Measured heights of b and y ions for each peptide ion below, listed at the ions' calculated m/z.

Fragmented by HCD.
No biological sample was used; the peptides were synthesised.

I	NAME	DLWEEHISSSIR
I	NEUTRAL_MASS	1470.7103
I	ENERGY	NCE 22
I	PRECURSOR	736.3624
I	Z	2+
* 175.119 160 [y1]
* 229.118 70 [b2]
* 375.235 70 [y3]
* 400.225 60 [y7++]
* 415.198 180 [b3]
* 462.267 120 [y4]
* 464.746 40 [y8++]
* 529.267 170 [y9++]
* 544.240 140 [b4]
* 549.299 509 [y5]
* 622.307 999 [y10++]
* 662.383 260 [y6]
* 673.283 110 [b5]
* 678.849 460 [y11++]
* 799.442 420 [y7]
* 810.342 220 [b6]
* 923.426 290 [b7]
* 928.485 280 [y8]
* 1010.458 60 [b8]
* 1057.527 240 [y9]
* 1243.607 60 [y10]

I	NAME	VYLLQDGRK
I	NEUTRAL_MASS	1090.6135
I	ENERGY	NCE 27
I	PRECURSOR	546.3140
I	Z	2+
* 147.113 30 [y1]
* 263.139 999 [b2]
* 302.164 30 [y5++]
* 358.706 120 [y6++]
* 360.235 210 [y3]
* 376.223 529 [b3]
* 415.248 809 [y7++]
* 475.262 220 [y4]
* 489.307 60 [b4]
* 496.780 609 [y8++]
* 603.321 699 [y5]
* 617.366 20 [b5]
* 716.405 879 [y6]
* 732.393 30 [b6]
* 829.489 929 [y7]
* 945.515 40 [b8]
* 992.552 120 [y8]

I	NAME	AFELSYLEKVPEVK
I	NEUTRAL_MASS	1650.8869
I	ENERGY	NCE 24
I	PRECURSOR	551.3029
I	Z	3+
* 147.113 30 [y1]
* 219.113 240 [b2]
* 246.181 90 [y2]
* 348.155 50 [b3]
* 472.277 70 [y4]
* 552.819 30 [y9++]
* 571.345 20 [y5]
* 596.335 150 [y10++]
* 652.877 330 [y11++]
* 699.440 20 [y6]
* 717.398 999 [y12++]
* 790.932 110 [y13++]
* 828.483 20 [y7]
* 941.567 20 [y8]
* 1191.662 20 [y10]